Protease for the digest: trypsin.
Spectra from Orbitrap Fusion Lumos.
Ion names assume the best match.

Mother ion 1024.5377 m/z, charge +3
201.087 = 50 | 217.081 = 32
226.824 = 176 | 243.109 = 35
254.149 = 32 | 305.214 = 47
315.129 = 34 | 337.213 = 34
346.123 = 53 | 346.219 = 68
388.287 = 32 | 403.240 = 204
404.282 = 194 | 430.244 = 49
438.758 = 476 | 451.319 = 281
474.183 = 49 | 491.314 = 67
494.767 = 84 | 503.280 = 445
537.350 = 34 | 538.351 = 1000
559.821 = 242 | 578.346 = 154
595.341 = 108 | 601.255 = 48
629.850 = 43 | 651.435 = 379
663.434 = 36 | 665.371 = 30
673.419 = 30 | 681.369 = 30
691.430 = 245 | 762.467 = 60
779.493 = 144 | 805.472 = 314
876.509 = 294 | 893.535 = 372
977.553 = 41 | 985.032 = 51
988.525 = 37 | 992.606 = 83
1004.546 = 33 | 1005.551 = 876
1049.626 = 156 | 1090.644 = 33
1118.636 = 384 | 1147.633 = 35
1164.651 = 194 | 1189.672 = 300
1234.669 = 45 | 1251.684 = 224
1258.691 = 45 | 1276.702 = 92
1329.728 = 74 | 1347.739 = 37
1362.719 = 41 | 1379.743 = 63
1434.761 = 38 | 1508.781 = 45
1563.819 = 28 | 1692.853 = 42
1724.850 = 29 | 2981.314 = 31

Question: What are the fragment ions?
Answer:
451.319: y(1) +K(tmtpro)
538.351: y(2) +S
651.435: y(3) +I
779.493: y(4) +Q
893.535: y(5) +N
992.606: y(6) +V
1049.626: y(7) +G
1164.651: y(8) +N(deam)
1251.684: y(9) +S
1379.743: y(10) +Q
1508.781: y(11) +E
1724.850: y(13) +SE
404.282: b(1) +(tmtpro)-V
491.314: b(2) +S
578.346: b(3) +S
691.430: b(4) +L
805.472: b(5) +N
876.509: b(6) +A
1005.551: b(7) +E
1118.636: b(8) +I
1189.672: b(9) +A
1276.702: b(10) +S
1347.739: b(11) +A
1434.761: b(12) +S
1563.819: b(13) +E
1692.853: b(14) +E
762.467: y(4)-17
438.758: y(5)-17^2+
1147.633: y(8)-17
1234.669: y(9)-17
1362.719: y(10)-17
681.369: y(10)-18^2+
673.419: b(4)-18
988.525: b(7)-17
1258.691: b(10)-18
1329.728: b(11)-18
663.434: a(4)
977.553: a(7)
1090.644: a(8)
201.087: internal-AE
217.081: internal-SE
243.109: internal-NQ
315.129: internal-NAE
346.123: internal-SEE
474.183: internal-SEEQ
305.214: cleaved tag

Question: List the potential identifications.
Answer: (tmtpro)-VSSLNAEIASASEEQSN(deam)GVNQISK(tmtpro), very high

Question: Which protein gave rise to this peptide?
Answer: Putative methyl accepting chemotaxis protein (Bd1340, Q6MNB9), residues 405 to 428.

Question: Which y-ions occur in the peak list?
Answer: y1, y2, y3, y4, y5, y6, y7, y8, y9, y10, y11 and y13.

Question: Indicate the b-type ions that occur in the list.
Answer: b1, b2, b3, b4, b5, b6, b7, b8, b9, b10, b11, b12, b13 and b14.